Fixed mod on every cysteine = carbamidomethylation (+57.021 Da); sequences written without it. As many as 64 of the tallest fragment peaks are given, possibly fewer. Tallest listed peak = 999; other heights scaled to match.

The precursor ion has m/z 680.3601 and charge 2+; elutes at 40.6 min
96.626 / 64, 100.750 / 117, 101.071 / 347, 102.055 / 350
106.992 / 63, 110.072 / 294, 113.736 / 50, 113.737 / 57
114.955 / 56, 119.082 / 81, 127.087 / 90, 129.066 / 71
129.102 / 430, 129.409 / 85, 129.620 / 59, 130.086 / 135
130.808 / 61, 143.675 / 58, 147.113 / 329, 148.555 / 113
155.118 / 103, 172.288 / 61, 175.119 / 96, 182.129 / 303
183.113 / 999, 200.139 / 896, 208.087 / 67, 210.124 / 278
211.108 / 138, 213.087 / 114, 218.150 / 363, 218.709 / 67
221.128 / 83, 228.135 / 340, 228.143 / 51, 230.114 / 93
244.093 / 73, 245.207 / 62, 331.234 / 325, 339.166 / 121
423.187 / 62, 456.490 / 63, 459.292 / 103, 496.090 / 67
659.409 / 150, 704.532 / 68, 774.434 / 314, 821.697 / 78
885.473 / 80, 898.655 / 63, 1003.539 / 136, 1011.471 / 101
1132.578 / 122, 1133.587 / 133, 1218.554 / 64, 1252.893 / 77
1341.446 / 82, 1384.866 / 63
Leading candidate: QVETQDTVQLAK - 99%
Monoisotopic mass: 1358.7042 Da; Precursor mass error: +1.1 ppm; Intensity explained: 57%; Backbone bonds with an ion: 8 of 11; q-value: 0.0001; Observed mass: 1358.706 Da; Order not fixed by the main ion series: Q1-V2, T4-Q5, T7-V8
Assignments: {"y1": 147.113, "y2": 218.150, "y3": 331.234, "y4": 459.292, "y6": 659.409, "y7": 774.434, "y9": 1003.539, "y10": 1132.578, "b2": 228.135, "y1-H2O": 129.102, "y1-NH3": 130.086, "y8-NH3": 885.473, "b2-H2O": 210.124, "b2-NH3": 211.108, "b3-H2O": 339.166, "b9-H2O": 1011.471, "a1": 101.071, "a2": 200.139, "int(TQ)": 230.114, "int(QD)": 244.093, "Imm-E": 102.055, "y10 isotope": 1133.587}

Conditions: Enzymatic digestion was performed using trypsin. The spectra were recorded on Q Exactive.